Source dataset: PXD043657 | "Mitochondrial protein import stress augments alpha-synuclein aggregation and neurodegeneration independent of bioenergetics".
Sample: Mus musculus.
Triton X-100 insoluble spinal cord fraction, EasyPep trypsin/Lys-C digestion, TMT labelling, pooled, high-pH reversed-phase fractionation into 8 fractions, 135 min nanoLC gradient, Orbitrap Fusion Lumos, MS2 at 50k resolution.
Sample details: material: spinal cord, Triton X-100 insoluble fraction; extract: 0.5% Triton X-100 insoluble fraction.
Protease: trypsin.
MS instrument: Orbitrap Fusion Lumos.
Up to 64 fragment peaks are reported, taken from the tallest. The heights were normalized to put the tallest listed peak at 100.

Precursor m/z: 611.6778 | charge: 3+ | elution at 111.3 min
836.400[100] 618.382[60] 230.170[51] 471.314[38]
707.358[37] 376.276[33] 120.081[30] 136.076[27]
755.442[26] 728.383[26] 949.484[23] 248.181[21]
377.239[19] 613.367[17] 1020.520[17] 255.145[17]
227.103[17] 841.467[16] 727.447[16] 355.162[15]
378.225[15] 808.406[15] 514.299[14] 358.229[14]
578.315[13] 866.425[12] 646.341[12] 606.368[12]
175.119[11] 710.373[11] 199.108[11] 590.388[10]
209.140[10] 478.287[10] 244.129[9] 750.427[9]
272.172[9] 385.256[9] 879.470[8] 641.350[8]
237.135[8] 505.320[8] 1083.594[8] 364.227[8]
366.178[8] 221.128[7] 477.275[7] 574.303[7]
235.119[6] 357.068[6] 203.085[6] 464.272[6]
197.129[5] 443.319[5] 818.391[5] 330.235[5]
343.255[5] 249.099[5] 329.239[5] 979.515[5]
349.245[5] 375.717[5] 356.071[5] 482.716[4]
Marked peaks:
175.119 → y1
272.172 → y2
385.256 → y3
514.299 → y4
613.367 → y5
750.427 → y6
375.717 → y6^2+
879.470 → y7
377.239 → b1
478.287 → b2
641.350 → b3
728.383 → b4
841.467 → b5
1083.594 → b7
255.145 → y2-NH3
710.373 → b4-H2O
349.245 → a1
366.178 → int. EHV
477.275 → int. YSLL
120.081 → imm(F)
136.076 → imm(Y)
230.170 → cleaved tag
Potential peptides:
1. (tmt)-FTYSLLEHVELPR [0.99]
Bond coverage: 12 of 12
Protein match: Dematin (Dmtn, Q9WV69)
Position in protein: 68-80
Precursor neutral mass: 1832.012 Da
Termini: one end was not made by the enzyme
Order not shown by the fragments: none